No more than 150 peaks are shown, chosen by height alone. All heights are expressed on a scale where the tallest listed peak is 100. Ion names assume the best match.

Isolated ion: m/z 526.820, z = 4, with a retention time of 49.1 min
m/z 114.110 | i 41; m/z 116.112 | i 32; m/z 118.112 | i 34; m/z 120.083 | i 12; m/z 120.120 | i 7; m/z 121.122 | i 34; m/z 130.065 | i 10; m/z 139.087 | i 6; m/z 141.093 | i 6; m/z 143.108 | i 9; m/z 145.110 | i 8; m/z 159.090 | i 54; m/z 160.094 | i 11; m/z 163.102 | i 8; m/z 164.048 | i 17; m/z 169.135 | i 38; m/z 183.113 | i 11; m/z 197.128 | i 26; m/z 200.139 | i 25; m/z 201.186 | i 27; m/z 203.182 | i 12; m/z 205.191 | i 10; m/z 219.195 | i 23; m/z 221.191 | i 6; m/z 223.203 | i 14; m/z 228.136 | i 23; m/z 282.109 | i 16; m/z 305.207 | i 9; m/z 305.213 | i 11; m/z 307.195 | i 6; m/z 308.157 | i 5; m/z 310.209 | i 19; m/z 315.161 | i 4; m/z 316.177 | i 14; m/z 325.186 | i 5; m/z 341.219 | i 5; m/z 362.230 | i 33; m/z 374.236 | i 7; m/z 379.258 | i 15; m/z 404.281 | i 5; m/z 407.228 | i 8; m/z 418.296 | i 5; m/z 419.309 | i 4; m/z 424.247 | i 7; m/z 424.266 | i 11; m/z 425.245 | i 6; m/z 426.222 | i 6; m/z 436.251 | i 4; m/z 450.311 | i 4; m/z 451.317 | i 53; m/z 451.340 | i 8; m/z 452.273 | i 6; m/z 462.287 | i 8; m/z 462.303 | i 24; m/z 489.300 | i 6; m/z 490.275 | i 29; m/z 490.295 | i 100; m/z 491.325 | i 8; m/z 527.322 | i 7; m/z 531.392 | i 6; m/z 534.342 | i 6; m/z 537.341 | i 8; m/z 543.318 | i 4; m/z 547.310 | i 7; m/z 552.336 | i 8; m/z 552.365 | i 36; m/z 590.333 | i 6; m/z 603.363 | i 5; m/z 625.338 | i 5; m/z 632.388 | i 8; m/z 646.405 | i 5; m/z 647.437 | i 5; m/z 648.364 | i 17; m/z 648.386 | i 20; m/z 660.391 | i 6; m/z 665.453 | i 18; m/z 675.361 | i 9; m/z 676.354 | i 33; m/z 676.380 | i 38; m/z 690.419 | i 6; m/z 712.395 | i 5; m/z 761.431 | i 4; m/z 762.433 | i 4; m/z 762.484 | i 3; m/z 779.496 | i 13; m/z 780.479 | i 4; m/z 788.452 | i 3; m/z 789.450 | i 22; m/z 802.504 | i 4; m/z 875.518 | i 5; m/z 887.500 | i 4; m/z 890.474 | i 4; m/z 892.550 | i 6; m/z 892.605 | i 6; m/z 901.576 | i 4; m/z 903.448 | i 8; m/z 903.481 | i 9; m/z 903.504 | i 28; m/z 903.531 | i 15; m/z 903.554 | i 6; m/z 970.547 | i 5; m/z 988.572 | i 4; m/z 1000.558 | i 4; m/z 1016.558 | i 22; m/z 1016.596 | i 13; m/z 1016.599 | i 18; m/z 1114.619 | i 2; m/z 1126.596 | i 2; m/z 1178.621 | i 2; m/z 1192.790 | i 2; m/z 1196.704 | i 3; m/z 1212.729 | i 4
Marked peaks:
y1 +K[+304.2054]	451.317
y2 +T	552.365
y3 +L	665.453
y4 +N	779.496
b1 +[+304.2054]-G	362.230
b2 +Q	490.295
b3 +W	676.380
b4 +I	789.450
b5 +N	903.504
b6 +L	1016.596
b8 +PV	1212.729
y3-18	647.437
y4-17	762.484
a2	462.303
a3	648.386
internal NLP	325.186
internal INL	341.219
internal PVLNL	537.341
imm(W)	159.090
whole tag	305.213
tag reporter	114.110
tag reporter	116.112
tag reporter	118.112
tag reporter	120.120
tag reporter	121.122
imm(W) 13C	160.094
Sequence: [+304.2054]-GQWINLPVLNLTK[+304.2054] (confidence 0.99)
Modified residues: an iTRAQ 8-plex tag on the N-terminus and an iTRAQ 8-plex tag on K13 | Matched intensity: 45% | Cleavages seen: 11 of 12 | Protein's organism: Felis catus | Stretches of unproven order: P7-V8

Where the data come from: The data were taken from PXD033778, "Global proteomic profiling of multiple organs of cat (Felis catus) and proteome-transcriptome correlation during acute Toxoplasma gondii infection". Taxon: Felis catus. Sample conditions: time: 7 days post-infection. Proteolysis was carried out with trypsin. Instrument used: TripleTOF 5600.